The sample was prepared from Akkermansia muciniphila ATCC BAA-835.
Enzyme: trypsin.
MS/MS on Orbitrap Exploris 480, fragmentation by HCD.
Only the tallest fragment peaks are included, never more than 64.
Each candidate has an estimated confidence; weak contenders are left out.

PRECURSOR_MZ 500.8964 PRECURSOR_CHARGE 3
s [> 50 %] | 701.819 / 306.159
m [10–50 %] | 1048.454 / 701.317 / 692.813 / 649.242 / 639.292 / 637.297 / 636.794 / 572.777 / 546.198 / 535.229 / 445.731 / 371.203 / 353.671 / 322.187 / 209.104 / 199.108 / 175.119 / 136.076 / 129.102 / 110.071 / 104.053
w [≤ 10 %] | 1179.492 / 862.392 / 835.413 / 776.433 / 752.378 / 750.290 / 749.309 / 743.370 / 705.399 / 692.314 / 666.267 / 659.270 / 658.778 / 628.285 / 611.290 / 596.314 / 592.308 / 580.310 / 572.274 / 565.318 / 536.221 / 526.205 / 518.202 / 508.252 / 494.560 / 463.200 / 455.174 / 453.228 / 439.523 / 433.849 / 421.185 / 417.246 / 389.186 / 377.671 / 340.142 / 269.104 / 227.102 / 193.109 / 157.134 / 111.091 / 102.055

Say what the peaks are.
175.119 -> y(1), 306.159 -> y(2), 421.185 -> y(3), 535.229 -> y(4), 666.267 -> y(5), 749.309 -> y(6), 862.392 -> y(7), 1048.454 -> y(9), 1179.492 -> y(10), 658.778 -> y(11)²⁺, 439.523 -> y(11)³⁺, 463.200 -> y(12)³⁺, 322.187 -> b(3), 453.228 -> b(4), 639.292 -> b(6), 752.378 -> b(7), 835.413 -> b(8), 518.202 -> y(4)-NH3, 649.242 -> y(5)-NH3, 157.134 -> a(2), 340.142 -> internal AHM, 455.174 -> internal HMGE, 102.055 -> immonium E, 104.053 -> immonium M, 110.071 -> immonium H

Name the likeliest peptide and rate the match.
* IAHMGELT(-h2o)MNDMR (90%)